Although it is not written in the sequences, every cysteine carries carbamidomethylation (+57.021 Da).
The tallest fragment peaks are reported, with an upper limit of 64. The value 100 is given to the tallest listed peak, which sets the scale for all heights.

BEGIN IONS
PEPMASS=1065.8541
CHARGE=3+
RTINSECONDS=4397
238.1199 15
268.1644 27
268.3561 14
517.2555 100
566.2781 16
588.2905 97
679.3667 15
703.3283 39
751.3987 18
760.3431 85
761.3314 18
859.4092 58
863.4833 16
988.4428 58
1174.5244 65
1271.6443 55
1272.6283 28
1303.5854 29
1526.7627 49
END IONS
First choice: LAPEPLEIGYGMPSAPVAVEWEVGDAPNMR
Assignment confidence: 90%
Runners-up: none close
Modifications: none
Monoisotopic mass: 3194.5417 Da
Matched intensity: 88%
Observed mass: 3194.540 Da
Fragment annotation:
  517.2555 y4
  588.2905 y5
  760.3431 y7
  1174.5244 y10
  859.4092 y8
  988.4428 y9
  1271.6443 b12
  1526.7627 b15
  703.3283 y6
  1303.5854 y11
  268.1644 int. APV
  566.2781 int. PEPLE
  863.4833 b8
  679.3667 int. PEPLEI

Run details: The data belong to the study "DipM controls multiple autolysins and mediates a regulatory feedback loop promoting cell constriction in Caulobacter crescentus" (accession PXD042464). Sample origin: Caulobacter vibrioides. The study maps protein interaction partners of the cell-division regulator DipM and its autolysin targets in Caulobacter crescentus by crosslinking co-immunoprecipitation and mass spectrometry. These runs belong to the SdpA-FLAG bait experiment, in which the FLAG-tagged lytic transglycosylase SdpA is compared with an untagged SdpA control strain. Digestion of the proteins employed trypsin. The mass spectrometer used was Q Exactive Plus, with HCD as the fragmentation method.